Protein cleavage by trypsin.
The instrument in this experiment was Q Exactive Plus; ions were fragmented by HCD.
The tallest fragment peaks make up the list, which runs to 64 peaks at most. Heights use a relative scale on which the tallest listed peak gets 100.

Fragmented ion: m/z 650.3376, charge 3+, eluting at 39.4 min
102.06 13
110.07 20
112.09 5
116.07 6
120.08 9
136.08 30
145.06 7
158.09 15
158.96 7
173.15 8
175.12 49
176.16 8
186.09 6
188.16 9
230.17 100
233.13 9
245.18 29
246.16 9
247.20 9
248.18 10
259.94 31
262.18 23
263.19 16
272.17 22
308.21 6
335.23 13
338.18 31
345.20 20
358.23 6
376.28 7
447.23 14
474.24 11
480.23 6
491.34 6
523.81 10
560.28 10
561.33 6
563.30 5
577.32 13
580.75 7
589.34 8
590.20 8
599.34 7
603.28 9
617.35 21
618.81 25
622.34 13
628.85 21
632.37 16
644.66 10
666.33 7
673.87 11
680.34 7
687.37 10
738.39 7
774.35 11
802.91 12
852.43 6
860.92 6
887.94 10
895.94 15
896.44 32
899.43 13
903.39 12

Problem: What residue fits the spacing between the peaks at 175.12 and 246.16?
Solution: The gap amounts to 71.04; the matching residue is alanine (A) at residue mass 71.04.

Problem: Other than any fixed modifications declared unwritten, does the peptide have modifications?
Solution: Affirmative: a TMT 6/10/11-plex tag on the N-terminus and a TMT 6/10/11-plex tag on K8.

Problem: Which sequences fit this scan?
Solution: (tmt)-DEEGNEIK(tmt)ESNAR - very high

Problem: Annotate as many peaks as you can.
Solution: {"175.12": "y1+ +R", "246.16": "y2+ +A", "447.23": "y4+ +SN", "523.81": "y7++ +IK(tmt)E", "673.87": "y10++ +GNE", "738.39": "y11++ +E", "802.91": "y12++ +E", "345.20": "b1+ +(tmt)-D", "474.24": "b2+ +E", "603.28": "b3+ +E", "774.35": "b5+ +GN", "903.39": "b6+ +E", "687.37": "b8++ +IK(tmt)", "852.43": "b11++ +ESN", "887.94": "b12++ +A", "158.09": "y1-NH3+", "644.66": "parent-NH3+++", "102.06": "imm(E)", "112.09": "imm(R-NH3)", "230.17": "intact tag"}

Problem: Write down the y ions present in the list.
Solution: y1, y2, y4, y7, y10, y11 and y12.